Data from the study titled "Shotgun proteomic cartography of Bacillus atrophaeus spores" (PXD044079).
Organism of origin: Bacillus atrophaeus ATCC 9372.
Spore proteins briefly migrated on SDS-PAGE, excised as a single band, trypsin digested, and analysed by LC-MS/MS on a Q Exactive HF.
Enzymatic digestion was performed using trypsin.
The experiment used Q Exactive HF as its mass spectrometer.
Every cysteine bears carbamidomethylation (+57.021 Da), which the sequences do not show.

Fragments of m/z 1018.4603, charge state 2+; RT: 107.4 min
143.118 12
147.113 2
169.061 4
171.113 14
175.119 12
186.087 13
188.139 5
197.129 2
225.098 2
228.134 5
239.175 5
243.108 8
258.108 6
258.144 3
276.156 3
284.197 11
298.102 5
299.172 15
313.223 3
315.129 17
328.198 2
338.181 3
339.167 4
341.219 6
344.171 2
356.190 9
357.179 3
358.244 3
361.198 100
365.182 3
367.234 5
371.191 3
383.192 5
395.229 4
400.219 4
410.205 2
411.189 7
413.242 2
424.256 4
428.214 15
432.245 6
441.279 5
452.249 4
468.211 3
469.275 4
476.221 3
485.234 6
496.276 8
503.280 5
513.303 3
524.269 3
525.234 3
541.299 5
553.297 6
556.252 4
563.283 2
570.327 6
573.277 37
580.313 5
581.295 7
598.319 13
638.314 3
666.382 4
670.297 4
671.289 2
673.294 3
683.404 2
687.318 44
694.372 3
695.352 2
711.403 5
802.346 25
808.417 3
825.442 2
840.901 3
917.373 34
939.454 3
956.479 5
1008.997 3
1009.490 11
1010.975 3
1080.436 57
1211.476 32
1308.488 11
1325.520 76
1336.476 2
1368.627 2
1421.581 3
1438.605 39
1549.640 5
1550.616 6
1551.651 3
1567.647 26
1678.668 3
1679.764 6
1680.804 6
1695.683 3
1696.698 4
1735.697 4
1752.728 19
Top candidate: GIIGQEINMYDDNPDWR
Assignment confidence: very high, 99%
Modifications: none; Chemical formula: C88H130N24O30S; Matched intensity: 78%; Bonds covered: 15 of 16; Source protein: Processing protease (BATR1942_06235, A0ABM5LWW2); Residues: 138-154; Measured neutral mass: 2034.906 Da
Fragment assignments: a_2 (143.118) | b_2 (171.113) | y_1 (175.119) | int GQ (186.087) | int IN (228.134) | int QE (258.108) | b_3 (284.197) | int IGQ (299.172) | a_4 (313.223) | int GQE (315.129) | b_4 (341.219) | y_2-NH3 (344.171) | y_2 (361.198) | int QEI (371.191) | int IGQE (428.214) | a_5 (441.279) | b_5-NH3 (452.249) | b_5 (469.275) | y_3 (476.221) | int QEIN (485.234) | y_4-NH3 (556.252) | a_6 (570.327) | y_4 (573.277) | b_6-H2O (580.313) | b_6-NH3 (581.295) | b_6 (598.319) | y_5-NH3 (670.297) | a_7 (683.404) | y_5 (687.318) | b_7-NH3 (694.372) | b_7 (711.403) | y_6 (802.346) | b_8-NH3 (808.417) | b_8 (825.442) | y_7 (917.373) | b_9-NH3 (939.454) | b_9 (956.479) | y_8 (1080.436) | y_9 (1211.476) | y_10-NH3 (1308.488) | y_10 (1325.520) | y_11-NH3 (1421.581) | y_11 (1438.605) | y_12-H2O (1549.640) | y_12-NH3 (1550.616) | y_12 (1567.647) | y_13-NH3 (1678.668) | y_14-NH3 (1735.697) | y_14 (1752.728)